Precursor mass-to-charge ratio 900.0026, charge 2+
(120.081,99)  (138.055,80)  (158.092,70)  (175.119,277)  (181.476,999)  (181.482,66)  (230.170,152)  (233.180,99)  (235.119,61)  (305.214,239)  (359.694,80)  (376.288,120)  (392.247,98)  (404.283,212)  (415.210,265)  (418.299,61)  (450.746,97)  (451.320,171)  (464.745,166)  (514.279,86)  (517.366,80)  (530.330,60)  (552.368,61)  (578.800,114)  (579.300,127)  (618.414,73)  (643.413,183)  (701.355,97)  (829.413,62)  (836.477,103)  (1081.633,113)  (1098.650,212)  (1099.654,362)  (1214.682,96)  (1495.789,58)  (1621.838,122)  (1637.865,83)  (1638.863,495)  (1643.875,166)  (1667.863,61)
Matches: {"[TMTpro]-SGHDQVVELLLER": "99%"}
PTMs: a TMTpro tag on the N-terminus
Chemical formula: C72[13C]7H132N20[15N]2O25
Mass error: -0.2 ppm
Bonds covered: 8 of 12
Annotation: 158.092 (y1-NH3); 175.119 (y1); 305.214 (intact tag); 392.247 (b1); 464.745 (b6^2); 514.279 (b7^2); 530.330 (y4); 578.800 (b8^2); 579.300 (b8^2 iso1); 643.413 (y5); 701.355 (b4); 829.413 (b5); 1081.633 (y9-NH3); 1098.650 (y9)

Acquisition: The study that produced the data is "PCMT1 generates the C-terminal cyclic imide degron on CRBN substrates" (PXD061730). The study's record names Homo sapiens and Mus musculus. Conditions of this sample: run type: fraction series; material: hippocampus; tmt channels: wild type and Crbn knockout mice (4 each); fraction: 4. Digestion protease: trypsin. Precursors were fragmented using HCD; instrument: Orbitrap Eclipse.